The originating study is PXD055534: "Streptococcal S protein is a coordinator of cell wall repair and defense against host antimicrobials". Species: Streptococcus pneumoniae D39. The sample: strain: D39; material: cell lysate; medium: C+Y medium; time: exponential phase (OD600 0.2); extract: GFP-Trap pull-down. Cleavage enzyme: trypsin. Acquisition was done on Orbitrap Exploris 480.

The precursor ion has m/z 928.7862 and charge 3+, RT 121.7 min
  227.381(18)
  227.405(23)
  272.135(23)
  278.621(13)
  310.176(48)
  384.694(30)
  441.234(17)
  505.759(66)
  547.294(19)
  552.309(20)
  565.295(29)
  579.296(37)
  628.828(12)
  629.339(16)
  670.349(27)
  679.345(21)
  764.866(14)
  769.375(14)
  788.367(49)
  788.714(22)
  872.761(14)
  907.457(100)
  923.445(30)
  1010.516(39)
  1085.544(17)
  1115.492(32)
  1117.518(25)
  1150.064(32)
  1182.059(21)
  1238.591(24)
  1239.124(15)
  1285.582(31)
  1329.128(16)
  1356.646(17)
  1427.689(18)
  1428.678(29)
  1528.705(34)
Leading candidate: RDHM(+15.99)VLLEFVTAAGITHGMDELYK with a sodium ion in place of a proton (+21.982 Da); the site is not settled
Probability correct: 0.90
Protein match: Green fluorescent protein (GFP, P42212)
Residues: 215-238
Peak annotations: 310.176: y2 | 552.309: y4 | 1115.492: y9 | 1285.582: y11 | 1356.646: y12 | 1528.705: y14 | 764.866: y14(2+) | 272.135: b2 | 278.621: b4(2+) | 384.694: b6(2+) | 441.234: b7(2+) | 1010.516: b8 | 505.759: b8(2+) | 579.296: b9(2+) | 628.828: b10(2+) | 679.345: b11(2+) | 670.349: b11-H2O(2+) | 907.457: precursor-CH4SO(3+)